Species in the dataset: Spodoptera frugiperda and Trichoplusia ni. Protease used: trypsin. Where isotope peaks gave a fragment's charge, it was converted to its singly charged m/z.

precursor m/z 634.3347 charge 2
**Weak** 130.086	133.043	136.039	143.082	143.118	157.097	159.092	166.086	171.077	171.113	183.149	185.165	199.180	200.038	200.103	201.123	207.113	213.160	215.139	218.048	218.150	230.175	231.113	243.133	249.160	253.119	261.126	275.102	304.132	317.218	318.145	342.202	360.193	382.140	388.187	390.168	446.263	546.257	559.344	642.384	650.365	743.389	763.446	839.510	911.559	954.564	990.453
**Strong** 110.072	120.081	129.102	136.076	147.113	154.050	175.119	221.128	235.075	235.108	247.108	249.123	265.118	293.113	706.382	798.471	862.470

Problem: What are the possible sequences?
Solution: EYLGVM[Oxidation]LEVAK
P(correct): 99%
Close rivals: n/a

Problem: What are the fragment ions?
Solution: [(129.102, "y1-H2O"), (130.086, "y1-NH3"), (136.076, "Imm-Y"), (147.113, "y1"), (201.123, "y2-NH3"), (218.150, "y2"), (265.118, "a2"), (275.102, "b2-H2O"), (293.113, "b2"), (304.132, "GVM[Oxidation] internal"), (317.218, "y3"), (342.202, "LEV internal"), (360.193, "VM[Oxidation]L internal"), (388.187, "b3-H2O"), (390.168, "M[Oxidation]LE internal"), (446.263, "y4"), (559.344, "y5"), (642.384, "y6-CH4SO"), (706.382, "y6"), (798.471, "y8-CH4SO"), (862.470, "y8"), (911.559, "y9-CH4SO")]

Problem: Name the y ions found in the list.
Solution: y1, y2, y3, y4, y5, y6 and y8.

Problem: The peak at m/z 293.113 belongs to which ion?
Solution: At m/z 293.113 the ion is b2, which denotes the first 2 residues (EY), charge 1+.

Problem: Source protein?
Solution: Uncharacterized protein LOC118278595 (LOC118278595, A0A9R0DHL6, Spodoptera frugiperda), residues 152 to 162 (shared; other genes: 1).

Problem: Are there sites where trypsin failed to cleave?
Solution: There are none.